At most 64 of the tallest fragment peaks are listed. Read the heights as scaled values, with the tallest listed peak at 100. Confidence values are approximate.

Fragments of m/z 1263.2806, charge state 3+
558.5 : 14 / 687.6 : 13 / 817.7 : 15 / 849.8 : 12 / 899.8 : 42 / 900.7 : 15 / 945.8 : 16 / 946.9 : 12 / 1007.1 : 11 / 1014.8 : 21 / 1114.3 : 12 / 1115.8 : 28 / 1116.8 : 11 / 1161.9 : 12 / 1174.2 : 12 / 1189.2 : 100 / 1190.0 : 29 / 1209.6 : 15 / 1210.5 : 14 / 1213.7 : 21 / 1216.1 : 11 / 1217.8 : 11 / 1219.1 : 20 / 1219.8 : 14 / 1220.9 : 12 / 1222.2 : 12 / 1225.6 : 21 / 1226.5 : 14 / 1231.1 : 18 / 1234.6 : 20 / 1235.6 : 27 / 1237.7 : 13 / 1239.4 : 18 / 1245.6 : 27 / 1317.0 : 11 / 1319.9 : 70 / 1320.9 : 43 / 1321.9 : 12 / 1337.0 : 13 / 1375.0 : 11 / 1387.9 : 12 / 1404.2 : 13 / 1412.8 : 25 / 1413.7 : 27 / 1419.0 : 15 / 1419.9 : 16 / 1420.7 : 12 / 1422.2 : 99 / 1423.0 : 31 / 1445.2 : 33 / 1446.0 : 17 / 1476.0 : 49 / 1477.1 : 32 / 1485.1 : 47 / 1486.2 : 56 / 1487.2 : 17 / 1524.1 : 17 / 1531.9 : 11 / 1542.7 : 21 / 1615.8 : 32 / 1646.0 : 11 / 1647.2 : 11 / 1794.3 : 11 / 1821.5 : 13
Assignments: no ion series assigned
Proposed sequence: unknown

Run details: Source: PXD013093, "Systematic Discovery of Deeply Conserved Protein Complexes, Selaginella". Source species: Selaginella moellendorffii. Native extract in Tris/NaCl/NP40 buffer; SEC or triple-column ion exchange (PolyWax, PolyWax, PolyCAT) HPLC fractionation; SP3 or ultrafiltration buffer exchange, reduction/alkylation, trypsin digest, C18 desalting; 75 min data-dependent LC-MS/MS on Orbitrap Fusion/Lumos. Experimental condition: run type: fraction series; material: green tissue; extract: native protein extract, size exclusion chromatography; fraction: SEC fraction 26. Proteins were digested with trypsin. Data acquired on Orbitrap Fusion Lumos. Fragment m/z values are accurate only to about 0.5.